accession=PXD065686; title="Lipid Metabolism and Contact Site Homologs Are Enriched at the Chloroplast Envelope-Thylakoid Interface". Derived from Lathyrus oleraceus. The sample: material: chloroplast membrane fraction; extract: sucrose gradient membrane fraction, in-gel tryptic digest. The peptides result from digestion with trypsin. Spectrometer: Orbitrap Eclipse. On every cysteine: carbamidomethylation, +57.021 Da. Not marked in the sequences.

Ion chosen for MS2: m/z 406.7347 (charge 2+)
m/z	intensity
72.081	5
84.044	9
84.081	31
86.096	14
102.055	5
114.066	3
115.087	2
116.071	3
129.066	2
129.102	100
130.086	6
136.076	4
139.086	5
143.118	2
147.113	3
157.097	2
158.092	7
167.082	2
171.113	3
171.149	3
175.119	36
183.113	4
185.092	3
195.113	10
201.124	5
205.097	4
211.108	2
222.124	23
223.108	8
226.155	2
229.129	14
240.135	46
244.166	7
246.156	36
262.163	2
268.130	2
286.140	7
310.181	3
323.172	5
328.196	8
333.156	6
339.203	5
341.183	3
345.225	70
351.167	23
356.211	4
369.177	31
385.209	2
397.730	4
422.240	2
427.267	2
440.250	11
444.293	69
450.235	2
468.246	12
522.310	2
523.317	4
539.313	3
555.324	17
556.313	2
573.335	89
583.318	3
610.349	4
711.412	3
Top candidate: (pyro)-QKEVVAR
Confidence: secure, 99%
Molecular formula: C35H61N11O11
Calculated mass: 811.4552 Da
Mass error: -0.4 ppm
Intensity explained: 70%
Backbone bonds with an ion: 5 of 6
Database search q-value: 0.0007
Fragment matches: [(72.081, "imm V"), (84.044, "a1"), (84.081, "imm K-NH3"), (102.055, "imm E"), (143.118, "int. VA-CO"), (158.092, "y1-NH3"), (171.113, "int. VA"), (175.119, "y1"), (222.124, "b2-H2O"), (223.108, "b2-NH3"), (229.129, "y2-NH3"), (240.135, "b2"), (246.156, "y2"), (328.196, "y3-NH3"), (341.183, "a3"), (345.225, "y3"), (351.167, "b3-H2O"), (369.177, "b3"), (397.730, "parent-H2O 2+"), (427.267, "y4-NH3"), (440.250, "a4"), (444.293, "y4"), (450.235, "b4-H2O"), (468.246, "b4"), (555.324, "y5-H2O"), (556.313, "y5-NH3"), (573.335, "y5")]